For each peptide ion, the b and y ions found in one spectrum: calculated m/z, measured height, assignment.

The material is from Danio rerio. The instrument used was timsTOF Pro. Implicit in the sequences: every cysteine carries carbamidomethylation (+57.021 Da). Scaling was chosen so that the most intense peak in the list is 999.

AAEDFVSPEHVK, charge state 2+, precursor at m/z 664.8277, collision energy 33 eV
696.3675=999 y6
383.2401=664 y3
795.4359=652 y7
534.2195=562 b5
1057.5312=497 y9
609.3355=401 y5
272.1241=377 b3
387.1510=377 b4
512.2827=341 y4
942.5043=203 y8
633.2878=191 b6
1182.5426=185 b11
1083.4741=155 b10
246.1812=138 y2
1186.5739=114 y10
946.4153=66 b9
720.3199=60 b7

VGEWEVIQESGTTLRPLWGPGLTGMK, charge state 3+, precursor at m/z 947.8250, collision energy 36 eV
814.4531=999 y15²⁺
948.4967=939 b17²⁺
843.4283=833 b15²⁺
891.9547=757 b16²⁺
813.4141=726 b7
886.4798=726 y17²⁺
1015.0304=666 y19²⁺
1071.5724=605 y20²⁺
578.8128=590 y11²⁺
700.3301=590 b6
1121.1067=515 y21²⁺
941.4727=484 b8
286.1397=439 b3
656.8633=439 y12²⁺
760.4022=424 y8
472.2191=363 b4
601.2617=333 b5
763.9293=136 y14²⁺

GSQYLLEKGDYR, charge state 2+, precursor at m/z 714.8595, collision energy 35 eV
338.1823=999 y2
767.3682=989 y6
880.4523=768 y7
273.1194=720 b3
436.1827=615 b4
510.2307=586 y4
638.3256=586 y5
993.5364=442 y8
1156.5997=423 y9
662.3508=327 b6
549.2667=221 b5
1091.5367=202 b10
1284.6583=202 y10
791.3934=192 b7
976.5098=96 b9
453.2092=86 y3

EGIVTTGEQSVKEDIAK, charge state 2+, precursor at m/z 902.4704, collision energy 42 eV
575.3035=999 y5
889.4989=917 y8
300.1554=835 b3
1304.6692=524 y12
500.2715=491 b5
446.2609=410 y4
399.2238=377 b4
915.4418=229 b9
1203.6216=197 y11
331.2340=180 y3
802.4669=147 y7
1146.6001=147 y10